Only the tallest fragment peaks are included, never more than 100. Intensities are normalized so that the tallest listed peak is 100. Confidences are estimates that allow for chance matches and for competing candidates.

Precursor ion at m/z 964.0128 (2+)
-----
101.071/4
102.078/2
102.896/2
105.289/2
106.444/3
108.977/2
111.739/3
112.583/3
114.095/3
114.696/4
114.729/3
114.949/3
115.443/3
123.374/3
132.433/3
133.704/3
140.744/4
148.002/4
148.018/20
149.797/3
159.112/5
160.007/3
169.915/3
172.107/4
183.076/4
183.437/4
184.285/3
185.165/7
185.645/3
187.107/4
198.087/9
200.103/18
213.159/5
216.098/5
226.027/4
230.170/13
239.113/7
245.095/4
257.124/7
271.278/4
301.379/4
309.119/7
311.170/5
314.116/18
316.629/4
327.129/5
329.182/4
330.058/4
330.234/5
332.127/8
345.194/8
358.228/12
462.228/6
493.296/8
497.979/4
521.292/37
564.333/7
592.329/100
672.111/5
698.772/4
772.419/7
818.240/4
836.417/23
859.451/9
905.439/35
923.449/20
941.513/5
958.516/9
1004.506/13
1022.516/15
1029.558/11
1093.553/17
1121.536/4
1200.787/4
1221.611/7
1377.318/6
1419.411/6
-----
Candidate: [TMT6plex]-QYAPM[Oxidation]SVAQQSLVLF
Confidence in the match: 0.65
Runners-up: [TMT6plex]-QYAP[Oxidation]MSVAQQSLVLF 0.35
Observed mass: 1926.011 Da
Assignments, assuming the first: [(101.071, "imm Q"), (159.112, "int. SV-CO"), (172.107, "int. AQ-CO"), (185.165, "int. LV-CO"), (187.107, "int. SV"), (198.087, "int. QS-H2O"), (200.103, "int. AQ"), (213.159, "int. LV"), (216.098, "int. QS"), (230.170, "tag ion"), (245.095, "int. PM[Oxidation]"), (257.124, "int. QQ"), (311.170, "int. QSL-H2O"), (314.116, "int. PM[Oxidation]S-H2O"), (329.182, "int. QSL"), (330.234, "a1"), (332.127, "int. PM[Oxidation]S"), (358.228, "b1"), (493.296, "a2"), (521.292, "b2"), (564.333, "a3"), (592.329, "b3"), (772.419, "b5-CH4SO"), (836.417, "b5"), (859.451, "b6-CH4SO"), (905.439, "b6-H2O"), (923.449, "b6"), (958.516, "b7-CH4SO"), (1004.506, "b7-H2O"), (1022.516, "b7"), (1029.558, "b8-CH4SO"), (1093.553, "b8"), (1221.611, "b9")]

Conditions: Digestion was done with trypsin. MS/MS acquired on Orbitrap Fusion Lumos.